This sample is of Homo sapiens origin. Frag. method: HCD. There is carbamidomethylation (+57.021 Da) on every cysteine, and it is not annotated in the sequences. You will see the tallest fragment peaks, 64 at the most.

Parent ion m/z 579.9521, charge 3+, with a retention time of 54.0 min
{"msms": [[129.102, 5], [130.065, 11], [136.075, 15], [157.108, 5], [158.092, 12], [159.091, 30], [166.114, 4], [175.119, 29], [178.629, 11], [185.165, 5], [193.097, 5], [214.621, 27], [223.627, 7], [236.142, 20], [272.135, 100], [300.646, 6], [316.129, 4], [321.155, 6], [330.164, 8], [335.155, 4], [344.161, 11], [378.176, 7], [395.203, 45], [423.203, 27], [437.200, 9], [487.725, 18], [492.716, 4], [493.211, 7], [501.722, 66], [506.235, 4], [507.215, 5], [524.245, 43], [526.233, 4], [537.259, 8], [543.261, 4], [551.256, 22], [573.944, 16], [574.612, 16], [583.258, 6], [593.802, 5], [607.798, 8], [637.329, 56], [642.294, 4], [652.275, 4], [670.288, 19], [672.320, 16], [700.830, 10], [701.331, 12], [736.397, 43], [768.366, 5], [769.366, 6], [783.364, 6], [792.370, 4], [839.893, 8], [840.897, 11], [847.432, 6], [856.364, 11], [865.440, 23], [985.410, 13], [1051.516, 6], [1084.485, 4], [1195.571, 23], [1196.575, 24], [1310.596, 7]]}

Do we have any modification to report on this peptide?
No, none.

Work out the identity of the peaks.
{"y1 +R": 175.119, "y3 +GY": 395.203, "y4 +E": 524.245, "y5 +I": 637.329, "y6 +V": 736.397, "y7 +E": 865.440, "y8 +W": 1051.516, "y10 +GS": 1195.571, "y11 +D": 1310.596, "b2 2+ +RR": 157.108, "b3 2+ +D": 214.621, "b4 +D": 543.261, "b4 2+": 272.135, "b5 2+ +G": 300.646, "b6 2+ +S": 344.161, "b7 2+ +W": 437.200, "b8 2+ +E": 501.722, "b9 2+ +V": 551.256, "b10 2+ +I": 607.798, "b11 2+ +E": 672.320, "b12 2+ +G": 700.830, "y1-NH3": 158.092, "y2-NH3": 321.155, "y3-NH3": 378.176, "y4-H2O": 506.235, "y4-NH3": 507.215, "y7-H2O": 847.432, "b4-NH3": 526.233, "b5-NH3": 583.258, "b6-NH3": 670.288, "b6-H2O 2+": 335.155, "b7-NH3": 856.364, "b8-NH3": 985.410, "b8-H2O 2+": 492.716, "b8-NH3 2+": 493.211, "b9-NH3": 1084.485, "b10-H2O": 1196.575, "precursor-H2O 3+": 573.944, "WE internal": 316.129, "imm. Y": 136.075, "imm. W": 159.091, "b12 2+ 13C": 701.331}

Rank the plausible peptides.
RRDDGSWEVIEGYR - 0.99

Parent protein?
Glutamate dehydrogenase 2, mitochondrial (GLUD2, P49448), residues 123 to 136; it is shared, with other genes numbering 1.